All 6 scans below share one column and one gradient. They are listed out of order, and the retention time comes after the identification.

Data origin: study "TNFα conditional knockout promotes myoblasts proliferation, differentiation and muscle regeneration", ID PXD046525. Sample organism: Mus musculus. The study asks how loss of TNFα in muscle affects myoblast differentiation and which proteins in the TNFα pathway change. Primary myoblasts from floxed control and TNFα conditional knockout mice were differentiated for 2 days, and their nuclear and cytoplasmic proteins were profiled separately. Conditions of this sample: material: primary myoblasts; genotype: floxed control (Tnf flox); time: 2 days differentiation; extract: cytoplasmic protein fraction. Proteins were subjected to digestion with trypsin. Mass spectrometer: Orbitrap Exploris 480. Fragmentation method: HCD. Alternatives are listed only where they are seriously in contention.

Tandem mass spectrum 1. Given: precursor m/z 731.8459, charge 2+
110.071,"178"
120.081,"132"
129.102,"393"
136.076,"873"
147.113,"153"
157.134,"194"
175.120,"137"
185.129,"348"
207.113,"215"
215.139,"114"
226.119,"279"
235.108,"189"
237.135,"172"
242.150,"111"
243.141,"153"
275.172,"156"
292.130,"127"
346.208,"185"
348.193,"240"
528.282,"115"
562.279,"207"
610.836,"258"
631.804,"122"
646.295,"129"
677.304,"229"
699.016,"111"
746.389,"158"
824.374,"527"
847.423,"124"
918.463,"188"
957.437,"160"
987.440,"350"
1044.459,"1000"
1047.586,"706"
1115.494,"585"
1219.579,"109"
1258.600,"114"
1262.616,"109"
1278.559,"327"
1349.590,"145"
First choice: IAYAGYFDQQMR
Chance of being right: 99%
Alternative assignments: -
Matched peaks: 175.120 = y1 | 562.279 = y4 | 677.304 = y5 | 824.374 = y6 | 987.440 = y7 | 1044.459 = y8 | 1115.494 = y9 | 1278.559 = y10 | 1349.590 = y11 | 185.129 = b2 | 348.193 = b3 | 157.134 = a2 | 207.113 = internal-AY-CO | 235.108 = internal-AY | 292.130 = internal-YAG | 120.081 = Imm-F | 136.076 = Imm-Y
Eluted at 52.1 min

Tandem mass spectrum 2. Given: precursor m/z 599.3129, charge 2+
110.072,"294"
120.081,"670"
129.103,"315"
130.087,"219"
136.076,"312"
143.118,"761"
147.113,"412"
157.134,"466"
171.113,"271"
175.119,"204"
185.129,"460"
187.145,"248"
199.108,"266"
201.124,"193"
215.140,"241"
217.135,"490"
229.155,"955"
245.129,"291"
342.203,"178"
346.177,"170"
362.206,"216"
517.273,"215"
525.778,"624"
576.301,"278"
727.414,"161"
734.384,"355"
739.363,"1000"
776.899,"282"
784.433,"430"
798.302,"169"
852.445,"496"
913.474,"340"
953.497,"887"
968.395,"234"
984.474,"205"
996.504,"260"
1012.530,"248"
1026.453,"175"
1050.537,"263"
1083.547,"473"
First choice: FPTIYVDSQK
Chance of being right: 99%
Alternative assignments: -
Matched peaks: 147.113 = y1 | 362.206 = y3 | 576.301 = y5 | 739.363 = y6 | 852.445 = y7 | 953.497 = y8 | 525.778 = y9 2+ | 245.129 = b2 | 346.177 = b3 | 129.103 = y1-H2O | 130.087 = y1-NH3 | 217.135 = a2 | 171.113 = internal-PT-CO | 187.145 = internal-TI-CO | 199.108 = internal-PT | 215.140 = internal-TI | 120.081 = Imm-F | 136.076 = Imm-Y
Eluted at 47.8 min

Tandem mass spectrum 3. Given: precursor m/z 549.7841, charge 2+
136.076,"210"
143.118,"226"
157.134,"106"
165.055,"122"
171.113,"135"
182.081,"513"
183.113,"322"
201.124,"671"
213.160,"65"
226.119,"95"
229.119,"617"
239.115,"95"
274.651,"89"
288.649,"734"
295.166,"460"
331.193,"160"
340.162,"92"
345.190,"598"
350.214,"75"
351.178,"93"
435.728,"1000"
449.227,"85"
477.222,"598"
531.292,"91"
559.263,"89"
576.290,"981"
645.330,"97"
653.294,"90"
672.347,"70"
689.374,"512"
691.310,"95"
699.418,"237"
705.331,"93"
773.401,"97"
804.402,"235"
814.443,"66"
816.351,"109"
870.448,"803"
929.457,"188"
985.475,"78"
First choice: LDPQNHVLY
Chance of being right: 99%
Alternative assignments: -
Matched peaks: 182.081 = y1 | 295.166 = y2 | 531.292 = y4 | 645.330 = y5 | 773.401 = y6 | 870.448 = y7 | 435.728 = y7 2+ | 985.475 = y8 | 229.119 = b2 | 705.331 = b6 | 804.402 = b7 | 201.124 = a2 | 213.160 = internal-VL | 226.119 = internal-PQ | 340.162 = internal-PQN | 351.178 = internal-NHV | 477.222 = internal-PQNH | 576.290 = internal-PQNHV | 689.374 = internal-PQNHVL | 136.076 = Imm-Y
Eluted at 35.1 min

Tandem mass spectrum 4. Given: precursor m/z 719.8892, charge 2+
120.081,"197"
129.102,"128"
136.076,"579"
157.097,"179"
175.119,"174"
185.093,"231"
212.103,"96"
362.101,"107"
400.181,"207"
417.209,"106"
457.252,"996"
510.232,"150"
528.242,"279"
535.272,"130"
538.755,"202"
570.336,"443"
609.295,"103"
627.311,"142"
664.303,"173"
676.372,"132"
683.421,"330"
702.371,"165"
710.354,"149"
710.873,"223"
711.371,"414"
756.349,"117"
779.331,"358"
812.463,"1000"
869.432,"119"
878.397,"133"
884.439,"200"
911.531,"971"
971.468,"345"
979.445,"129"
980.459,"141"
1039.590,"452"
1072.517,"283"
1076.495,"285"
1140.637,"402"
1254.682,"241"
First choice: SPNTQVEILPQGR
Chance of being right: 99%
Alternative assignments: -
Matched peaks: 175.119 = y1 | 457.252 = y4 | 570.336 = y5 | 683.421 = y6 | 812.463 = y7 | 911.531 = y8 | 1039.590 = y9 | 1140.637 = y10 | 1254.682 = y11 | 676.372 = y12 2+ | 185.093 = b2 | 400.181 = b4 | 528.242 = b5 | 627.311 = b6 | 756.349 = b7 | 869.432 = b8 | 510.232 = b5-H2O | 609.295 = b6-H2O | 157.097 = a2 | 711.371 = p-NH3 2+ | 212.103 = internal-PN
Eluted at 38.4 min

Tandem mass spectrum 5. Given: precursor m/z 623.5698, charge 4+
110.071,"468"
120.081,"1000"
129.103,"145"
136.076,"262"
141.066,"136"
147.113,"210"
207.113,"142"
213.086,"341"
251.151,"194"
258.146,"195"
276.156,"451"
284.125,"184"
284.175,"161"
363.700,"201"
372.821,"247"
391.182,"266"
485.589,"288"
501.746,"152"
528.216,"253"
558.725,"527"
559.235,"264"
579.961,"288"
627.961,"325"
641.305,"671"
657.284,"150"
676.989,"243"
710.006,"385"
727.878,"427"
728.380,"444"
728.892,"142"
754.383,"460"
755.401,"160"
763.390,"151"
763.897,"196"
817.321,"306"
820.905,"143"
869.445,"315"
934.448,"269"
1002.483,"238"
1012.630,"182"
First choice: NFEHLIPDAPELIHDFLVN[Deamidated]EK
Chance of being right: 99%
Alternative assignments: -
Matched peaks: 147.113 = y1 | 276.156 = y2 | 391.182 = y3 | 1002.483 = y8 | 501.746 = y8 2+ | 727.878 = y12 2+ | 485.589 = y12 3+ | 763.390 = y13 2+ | 820.905 = y14 2+ | 869.445 = y15 2+ | 579.961 = y15 3+ | 528.216 = b4 | 641.305 = b5 | 754.383 = b6 | 129.103 = y1-H2O | 258.146 = y2-H2O | 213.086 = internal-PD | 251.151 = internal-HL | 284.125 = internal-PDA | 110.071 = Imm-H | 120.081 = Imm-F | 728.380 = y12 2+ isotope | 763.897 = y13 2+ isotope
Eluted at 87.2 min

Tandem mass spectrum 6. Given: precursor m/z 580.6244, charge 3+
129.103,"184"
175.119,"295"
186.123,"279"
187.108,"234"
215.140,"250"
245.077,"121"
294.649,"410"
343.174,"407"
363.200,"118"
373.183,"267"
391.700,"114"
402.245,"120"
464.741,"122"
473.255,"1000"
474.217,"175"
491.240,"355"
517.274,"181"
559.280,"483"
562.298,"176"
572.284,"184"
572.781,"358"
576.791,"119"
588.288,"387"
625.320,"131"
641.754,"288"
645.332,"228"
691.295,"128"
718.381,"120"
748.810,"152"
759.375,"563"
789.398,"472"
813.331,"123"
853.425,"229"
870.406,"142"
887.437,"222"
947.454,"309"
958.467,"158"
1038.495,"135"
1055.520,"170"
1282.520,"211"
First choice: QHPQPPPAQNQN[Deamidated]QVR
Chance of being right: 98%
Alternative assignments: -
Matched peaks: 175.119 = y1 | 402.245 = y3 | 517.274 = y4 | 645.332 = y5 | 759.375 = y6 | 887.437 = y7 | 958.467 = y8 | 1055.520 = y9 | 576.791 = y10 2+ | 625.320 = y11 2+ | 491.240 = b4 | 588.288 = b5 | 294.649 = b5 2+ | 343.174 = b6 2+ | 391.700 = b7 2+ | 853.425 = b8 | 870.406 = y7-NH3 | 1038.495 = y9-NH3 | 474.217 = b4-NH3 | 363.200 = internal-PPPA
Eluted at 9.1 min